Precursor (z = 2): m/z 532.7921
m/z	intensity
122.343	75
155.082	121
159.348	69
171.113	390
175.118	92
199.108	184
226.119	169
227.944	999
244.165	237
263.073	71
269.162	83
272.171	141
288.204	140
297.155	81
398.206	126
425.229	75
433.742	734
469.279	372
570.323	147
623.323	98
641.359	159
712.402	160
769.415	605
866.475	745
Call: PTPGAATPQPK
Assignment confidence: 0.99
Other contenders: nothing close
Modifications: none
Theoretical neutral mass: 1063.5662 Da
Error: +3.2 ppm
Explained intensity: 71%
Cleavages seen: 7 of 10
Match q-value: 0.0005
Neutral mass: 1063.570 Da
Order taken from the database: P1-T2, P8-Q9, P10-K11
Peaks accounted for: 155.082 internal-PG, 171.113 a2, 199.108 b2, 226.119 internal-PQ, 244.165 y2, 297.155 internal-PGAA, 398.206 internal-ATPQ, 425.229 y9-NH3^2+, 433.742 y9^2+, 469.279 y4, 570.323 y5, 641.359 y6, 712.402 y7, 769.415 y8, 866.475 y9

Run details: The study's record names Mus musculus and Heterocephalus glaber. Conditions of this sample: extract: in-gel tryptic digest. Cleavage enzyme: trypsin. Spectra were recorded on Orbitrap Exploris 480 using HCD fragmentation.